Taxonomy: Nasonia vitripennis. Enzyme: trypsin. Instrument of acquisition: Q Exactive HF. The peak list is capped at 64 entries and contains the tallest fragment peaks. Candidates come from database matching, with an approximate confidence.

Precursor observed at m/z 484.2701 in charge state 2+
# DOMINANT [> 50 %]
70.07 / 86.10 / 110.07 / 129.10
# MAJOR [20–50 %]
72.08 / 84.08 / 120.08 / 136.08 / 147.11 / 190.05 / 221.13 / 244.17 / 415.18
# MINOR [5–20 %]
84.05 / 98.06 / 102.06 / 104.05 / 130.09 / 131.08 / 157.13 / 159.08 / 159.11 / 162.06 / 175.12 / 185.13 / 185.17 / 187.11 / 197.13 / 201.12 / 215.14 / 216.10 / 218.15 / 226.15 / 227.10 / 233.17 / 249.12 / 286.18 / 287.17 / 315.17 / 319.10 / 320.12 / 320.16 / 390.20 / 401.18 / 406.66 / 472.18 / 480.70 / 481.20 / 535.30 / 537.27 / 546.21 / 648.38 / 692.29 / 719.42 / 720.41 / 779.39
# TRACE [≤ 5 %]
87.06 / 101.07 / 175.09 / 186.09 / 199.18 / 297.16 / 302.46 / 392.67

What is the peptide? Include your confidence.
TFAIVFNR
Match confidence: 0.98
Alternative assignments: n/a

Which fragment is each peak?
72.08 (imm. V), 86.10 (imm. L/I), 87.06 (imm. N), 120.08 (imm. F), 175.12 (y1), 221.13 (a2), 249.12 (b2), 320.16 (b3), 535.30 (y4), 648.38 (y5), 719.42 (y6)

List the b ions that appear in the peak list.
b2 and b3.

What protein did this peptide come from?
THUMP domain-containing protein (100113661, A0A7M7IVQ8), residues 244 to 251.

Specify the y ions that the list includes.
y1, y4, y5 and y6.